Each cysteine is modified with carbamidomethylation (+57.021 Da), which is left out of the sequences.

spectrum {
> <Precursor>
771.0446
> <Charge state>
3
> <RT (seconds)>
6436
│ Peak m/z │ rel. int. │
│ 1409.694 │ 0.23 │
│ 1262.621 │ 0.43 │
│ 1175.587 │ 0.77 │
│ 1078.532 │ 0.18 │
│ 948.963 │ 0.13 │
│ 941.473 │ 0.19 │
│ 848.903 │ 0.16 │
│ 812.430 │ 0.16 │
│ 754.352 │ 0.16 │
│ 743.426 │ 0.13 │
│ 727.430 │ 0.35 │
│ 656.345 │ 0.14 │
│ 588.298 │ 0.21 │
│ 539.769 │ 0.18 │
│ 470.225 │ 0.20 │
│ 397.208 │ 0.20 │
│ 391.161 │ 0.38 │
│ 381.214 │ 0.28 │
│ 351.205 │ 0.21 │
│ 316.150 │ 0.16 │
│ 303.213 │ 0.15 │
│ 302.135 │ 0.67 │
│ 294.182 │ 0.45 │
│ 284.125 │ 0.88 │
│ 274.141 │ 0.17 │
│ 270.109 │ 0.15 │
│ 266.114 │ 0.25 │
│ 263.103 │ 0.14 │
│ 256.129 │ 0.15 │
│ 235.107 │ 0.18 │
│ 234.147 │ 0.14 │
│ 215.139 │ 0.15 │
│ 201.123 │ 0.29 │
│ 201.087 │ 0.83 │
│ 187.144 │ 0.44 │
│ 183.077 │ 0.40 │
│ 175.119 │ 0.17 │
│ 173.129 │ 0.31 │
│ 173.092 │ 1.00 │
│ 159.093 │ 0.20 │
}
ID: [Acetyl]-SATISLDTAFSPHENYLQFK 0.90
PTMs: acetylation on the N-terminus | Formula: C105H155N25O34 | Calculated mass: 2310.1168 Da | Error: -2.1 ppm | Intensity explained: 75% | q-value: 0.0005 | Precursor neutral mass: 2310.112 Da | Order not shown by the fragments: S1-A2, S5-L6, D7-A9, N15-Q18, F19-K20
What each peak is: {"173.092": "a2", "284.125": "b3-18", "201.087": "b2", "1175.587": "y9", "302.135": "b3", "294.182": "y2", "187.144": "internal-TI-28", "1262.621": "y10", "183.077": "b2-18", "173.129": "internal-IS-28", "201.123": "internal-IS", "1409.694": "y11", "588.298": "y9^2+", "397.208": "b4-18", "941.473": "y7", "235.107": "internal-FS", "1078.532": "y8", "539.769": "y8^2+", "274.141": "a3", "316.150": "internal-SLD", "848.903": "y14^2+", "754.352": "internal-PHENYL", "812.430": "y6", "215.139": "internal-TI", "948.963": "y16^2+"}

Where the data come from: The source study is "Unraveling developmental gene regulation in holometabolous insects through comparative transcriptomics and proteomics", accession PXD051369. Origin (species): Bombyx mori. The sample: material: whole animal; time: egg, freshly laid (white); stage: egg. The proteins underwent trypsin digestion. Data were collected with HCD fragmentation on Orbitrap Exploris 480.